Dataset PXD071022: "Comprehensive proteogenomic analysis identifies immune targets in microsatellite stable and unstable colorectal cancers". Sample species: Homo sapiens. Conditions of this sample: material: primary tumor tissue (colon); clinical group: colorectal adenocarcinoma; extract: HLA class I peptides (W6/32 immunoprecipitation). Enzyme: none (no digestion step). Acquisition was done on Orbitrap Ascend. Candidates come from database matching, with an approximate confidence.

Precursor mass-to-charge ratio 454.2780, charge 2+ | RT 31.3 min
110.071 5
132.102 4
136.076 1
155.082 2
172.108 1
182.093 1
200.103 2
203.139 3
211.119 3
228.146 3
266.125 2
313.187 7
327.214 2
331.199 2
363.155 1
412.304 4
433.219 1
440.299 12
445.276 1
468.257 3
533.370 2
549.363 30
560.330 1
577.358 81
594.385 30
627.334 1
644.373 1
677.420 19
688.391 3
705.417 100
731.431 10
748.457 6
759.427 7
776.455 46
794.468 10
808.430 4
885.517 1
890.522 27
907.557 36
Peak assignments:
  132.10 y1+
  203.14 y2+
  331.20 y3+
  468.26 y4+
  228.15 b2+
  327.21 b3+
  440.30 b4+
  577.36 b5+
  705.42 b6+
  776.46 b7+
  313.19 y3-H2O+
  211.12 b2-NH3+
  560.33 b5-NH3+
  688.39 b6-NH3+
  759.43 b7-NH3+
  412.30 a4+
  549.36 a5+
  677.42 a6+
  748.46 a7+
  445.28 precursor-H2O++
  172.11 internal QA-CO
  200.10 internal QA
  266.13 internal HQ
  110.07 Imm-H
Shortlist:
1) ARVLHQAL, 99%
Formula: C40H70N14O10; Theoretical neutral mass: 906.5399 Da; Backbone bonds with an ion: 6 of 7; Source protein: ATP-binding cassette sub-family C member 3 (ABCC3, O15438); Taxon: Homo sapiens; Stretches of unproven order: A1-R2